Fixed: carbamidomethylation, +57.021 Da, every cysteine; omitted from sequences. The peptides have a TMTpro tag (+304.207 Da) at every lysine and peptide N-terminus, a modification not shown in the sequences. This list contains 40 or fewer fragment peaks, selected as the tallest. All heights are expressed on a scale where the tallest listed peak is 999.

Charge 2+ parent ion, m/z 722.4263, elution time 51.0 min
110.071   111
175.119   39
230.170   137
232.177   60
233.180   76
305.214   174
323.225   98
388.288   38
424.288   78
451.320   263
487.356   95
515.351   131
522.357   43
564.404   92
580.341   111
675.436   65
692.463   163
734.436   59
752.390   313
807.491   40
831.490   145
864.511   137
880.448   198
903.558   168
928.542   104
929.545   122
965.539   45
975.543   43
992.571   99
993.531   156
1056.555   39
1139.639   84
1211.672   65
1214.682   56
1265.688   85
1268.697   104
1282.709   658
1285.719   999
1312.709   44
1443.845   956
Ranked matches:
1) FQGDQLK [high]
Formula: C53[13C]14H108N12[15N]4O18
Calculated mass: 1442.8379 Da
Mass error: +0.1 ppm
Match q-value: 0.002
Species: Rattus norvegicus
Cleavage: one end was not made by the enzyme
Explained peaks: {"cleaved tag": 305.214, "a1": 424.288, "y1": 451.320, "y2": 564.404, "b2": 580.341, "y3-NH3": 675.436, "y3": 692.463, "b4": 752.390, "y4": 807.491, "y5": 864.511, "b5": 880.448, "a6": 965.539, "y6-NH3": 975.543, "y6": 992.571, "b6": 993.531, "parent": 1443.845}

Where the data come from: Species of origin: Rattus norvegicus. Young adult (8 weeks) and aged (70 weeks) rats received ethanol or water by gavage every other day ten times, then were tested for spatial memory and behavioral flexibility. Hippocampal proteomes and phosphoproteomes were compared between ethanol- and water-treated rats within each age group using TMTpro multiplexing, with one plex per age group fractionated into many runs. Sample details: material: hippocampus; time: aged (70 weeks old at start); tmt mix: ethanol gavage and water gavage rats; fraction: 6. Proteins were cut into peptides with trypsin. Instrument used: Q Exactive HF.